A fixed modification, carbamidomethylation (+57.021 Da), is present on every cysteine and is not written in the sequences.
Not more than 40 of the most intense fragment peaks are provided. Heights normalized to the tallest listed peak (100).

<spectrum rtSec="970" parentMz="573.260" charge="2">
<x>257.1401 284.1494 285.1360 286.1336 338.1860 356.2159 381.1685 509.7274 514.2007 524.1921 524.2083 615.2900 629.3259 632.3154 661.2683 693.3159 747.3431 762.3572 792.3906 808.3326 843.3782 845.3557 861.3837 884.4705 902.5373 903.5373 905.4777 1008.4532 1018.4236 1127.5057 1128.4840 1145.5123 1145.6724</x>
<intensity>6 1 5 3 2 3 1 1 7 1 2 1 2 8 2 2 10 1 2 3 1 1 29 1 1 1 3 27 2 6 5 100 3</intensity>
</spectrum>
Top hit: HFNDFFYR 99%
Molecular formula: C56H68N14O13 | Explained intensity: 83% | Bond coverage: 6 of 7 | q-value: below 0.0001 | Source protein: Phosphatidylserine decarboxylase-related (Amuc_1652, B2UM27) | Location: 87-94 | Species: Akkermansia muciniphila | Residues the ladder does not order: Y7-R8
Ions assigned: y4 (632.3154) | y5 (747.3431) | y6 (861.3837) | y7 (1008.4532) | b2 (285.1360) | b4 (514.2007) | b5 (661.2683) | b6 (808.3326) | y4-NH3 (615.2900) | y6-H2O (843.3782) | b3-H2O (381.1685) | a2 (257.1401) | prec (1145.5123) | internal-FNDF (524.2083)

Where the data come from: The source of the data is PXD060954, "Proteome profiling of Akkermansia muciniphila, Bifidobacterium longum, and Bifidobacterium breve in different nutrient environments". Species of origin: Akkermansia muciniphila ATCC BAA-835. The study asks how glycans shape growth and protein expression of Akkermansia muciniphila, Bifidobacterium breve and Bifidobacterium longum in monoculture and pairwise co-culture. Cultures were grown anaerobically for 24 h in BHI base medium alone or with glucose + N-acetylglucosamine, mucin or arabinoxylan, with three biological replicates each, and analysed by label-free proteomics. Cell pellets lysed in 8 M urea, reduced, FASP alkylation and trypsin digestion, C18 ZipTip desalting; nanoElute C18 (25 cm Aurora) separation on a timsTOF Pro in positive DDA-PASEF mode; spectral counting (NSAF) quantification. Conditions of this sample: strain: ATCC BAA-835; treatment: monoculture; medium: BHI base medium; material: cell pellet; time: 24 h. For digestion, trypsin was used. The spectra were recorded on timsTOF Pro.